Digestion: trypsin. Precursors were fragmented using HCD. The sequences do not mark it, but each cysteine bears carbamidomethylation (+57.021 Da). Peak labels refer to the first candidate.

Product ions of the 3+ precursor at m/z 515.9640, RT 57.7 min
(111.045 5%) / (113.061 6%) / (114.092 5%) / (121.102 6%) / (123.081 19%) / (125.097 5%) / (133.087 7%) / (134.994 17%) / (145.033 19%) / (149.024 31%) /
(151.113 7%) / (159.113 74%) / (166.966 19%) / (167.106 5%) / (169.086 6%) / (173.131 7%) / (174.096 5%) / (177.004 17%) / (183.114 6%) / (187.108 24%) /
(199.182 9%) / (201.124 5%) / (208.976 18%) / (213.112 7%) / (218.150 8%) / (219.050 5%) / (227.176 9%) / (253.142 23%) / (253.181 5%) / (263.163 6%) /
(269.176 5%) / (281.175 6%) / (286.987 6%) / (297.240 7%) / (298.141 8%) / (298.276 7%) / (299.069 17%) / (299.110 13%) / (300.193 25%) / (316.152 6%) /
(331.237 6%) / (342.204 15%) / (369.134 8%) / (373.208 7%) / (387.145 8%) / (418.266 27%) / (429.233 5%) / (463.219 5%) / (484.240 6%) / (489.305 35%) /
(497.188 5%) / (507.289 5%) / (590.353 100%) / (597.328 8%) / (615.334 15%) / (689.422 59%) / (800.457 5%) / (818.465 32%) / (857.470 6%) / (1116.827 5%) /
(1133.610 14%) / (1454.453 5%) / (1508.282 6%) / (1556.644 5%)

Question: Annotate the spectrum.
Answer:
mz,ion
590.353,y6
159.113,a2
689.422,y7
489.305,y5
818.465,y8
418.266,y4
300.193,b3
187.108,b2
615.334,b6
342.204,LLD internal
1133.610,y11
199.182,LL-CO internal
227.176,LL internal
218.150,y2
597.328,b6-H2O
298.141,LDS-H2O internal
373.208,TASL internal
316.152,LDS internal
331.237,y3
857.470,b8
429.233,LLDS internal
800.457,y8-H2O
201.124,y2-NH3

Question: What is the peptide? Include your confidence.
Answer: SVLLDSLEVTASLAK
Reliability: confident, 99%

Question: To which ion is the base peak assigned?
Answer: Ion: y6. m/z: 590.353. Corresponds to the last 6 residues (TASLAK), charge 1+.

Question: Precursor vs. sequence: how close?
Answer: Theoretical m/z = 515.9627, thus error = +2.6 ppm.

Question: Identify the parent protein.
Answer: N-acetylglutamate synthase, mitochondrial (NAGS, Q8N159), residues 269 to 283.